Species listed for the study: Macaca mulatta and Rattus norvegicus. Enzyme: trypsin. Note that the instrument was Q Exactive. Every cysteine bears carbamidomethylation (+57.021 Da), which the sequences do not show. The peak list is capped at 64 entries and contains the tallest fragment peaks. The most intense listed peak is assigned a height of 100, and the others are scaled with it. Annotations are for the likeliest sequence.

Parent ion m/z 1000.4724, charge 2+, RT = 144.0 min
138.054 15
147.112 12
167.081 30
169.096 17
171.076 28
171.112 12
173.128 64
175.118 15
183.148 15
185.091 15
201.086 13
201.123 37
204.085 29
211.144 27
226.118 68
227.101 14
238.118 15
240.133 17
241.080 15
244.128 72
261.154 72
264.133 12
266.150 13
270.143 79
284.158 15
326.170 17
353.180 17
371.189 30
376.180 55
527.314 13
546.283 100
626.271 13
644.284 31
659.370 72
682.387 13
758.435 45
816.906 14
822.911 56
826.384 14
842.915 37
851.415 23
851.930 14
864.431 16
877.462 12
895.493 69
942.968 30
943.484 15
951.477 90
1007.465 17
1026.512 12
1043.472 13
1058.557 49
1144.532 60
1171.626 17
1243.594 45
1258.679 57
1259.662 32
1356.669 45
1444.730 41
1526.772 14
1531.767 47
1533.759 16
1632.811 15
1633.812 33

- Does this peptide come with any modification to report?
  Yes, list phosphorylation on S3.

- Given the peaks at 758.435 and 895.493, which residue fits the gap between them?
  Measured gap 137.058 versus residue mass 137.059: a match to histidine (H).

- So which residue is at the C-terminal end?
  Asparagine (N).

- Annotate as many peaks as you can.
  261.15: y(2)
376.18: y(3)
546.28: y(5)
659.37: y(6)
758.44: y(7)
895.49: y(8)
1058.56: y(9)
1171.63: y(10)
1258.68: y(11)
1444.73: y(13)
1531.77: y(14)
1632.81: y(15)
816.91: y(15)^2+
201.12: b(2)
244.13: y(2)-NH3
851.42: y(16)-H3PO4^2+
270.14: b(3)-H3PO4
371.19: b(4)-H3PO4
644.28: b(7)-H3PO4
1007.47: b(10)-H3PO4
1144.53: b(11)-H3PO4
1243.59: b(12)-H3PO4
1356.67: b(13)-H3PO4
1526.77: b(15)-H3PO4
173.13: a(2)
951.48: precursor-H3PO4^2+
171.11: LG internal

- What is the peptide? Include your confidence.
  SLS(+79.97)TSGESLYHVLGLDKN (prob. 95%)

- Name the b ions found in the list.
  b2.

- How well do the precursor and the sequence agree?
  m/z (calc) = 1000.4723; error = +0.1 ppm.